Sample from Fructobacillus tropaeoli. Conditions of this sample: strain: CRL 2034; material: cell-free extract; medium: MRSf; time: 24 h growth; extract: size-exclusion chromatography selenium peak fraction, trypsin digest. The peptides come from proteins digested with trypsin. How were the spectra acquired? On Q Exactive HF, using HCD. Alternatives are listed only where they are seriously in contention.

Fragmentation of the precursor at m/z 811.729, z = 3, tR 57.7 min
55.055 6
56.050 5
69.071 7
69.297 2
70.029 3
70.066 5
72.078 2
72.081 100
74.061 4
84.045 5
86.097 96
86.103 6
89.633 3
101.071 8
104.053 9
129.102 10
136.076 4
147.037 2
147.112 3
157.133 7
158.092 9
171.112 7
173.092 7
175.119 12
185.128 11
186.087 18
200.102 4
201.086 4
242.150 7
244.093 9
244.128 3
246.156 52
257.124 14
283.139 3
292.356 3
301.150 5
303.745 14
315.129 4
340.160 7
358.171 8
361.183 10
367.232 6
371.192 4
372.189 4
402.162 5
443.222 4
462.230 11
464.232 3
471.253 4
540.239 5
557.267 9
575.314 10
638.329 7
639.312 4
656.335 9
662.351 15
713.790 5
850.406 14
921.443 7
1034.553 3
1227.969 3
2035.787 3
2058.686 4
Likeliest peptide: NAATQAVASDQADGVIAGMSITDAR (prob. 99%)
Calculated mass: 2432.1602 Da
Backbone bonds with an ion: 13 of 24
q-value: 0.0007
Protein: Glutamine-binding protein/glutamine transport system permease (FTRO_0060550, A0A3F3HFX7)
Protein positions: 80-104
Taxon: Fructobacillus tropaeoli
Neutral mass: 2432.165 Da
Peak assignments:
- 72.081: immonium V
- 74.061: immonium T
- 84.045: immonium Q-NH3
- 86.097: immonium L/I
- 101.071: immonium Q
- 104.053: immonium M
- 157.133: internal IA-CO
- 158.092: a2
- 171.112: internal AV
- 173.092: internal AT
- 175.119: y1
- 185.128: internal IA
- 186.087: b2
- 200.102: internal QA
- 242.150: internal AVA
- 244.093: internal DQ
- 244.128: internal AAT
- 246.156: y2
- 257.124: b3
- 283.139: internal ATQ-H2O
- 301.150: internal ATQ
- 315.129: internal DQA
- 340.160: b4-H2O
- 358.171: b4
- 361.183: y3
- 372.189: internal AATQ
- 402.162: internal ASDQ
- 462.230: y4
- 540.239: b6-NH3
- 557.267: b6
- 575.314: y5
- 638.329: b7-H2O
- 639.312: b7-NH3
- 656.335: b7
- 662.351: y6
- 850.406: y8
- 921.443: y9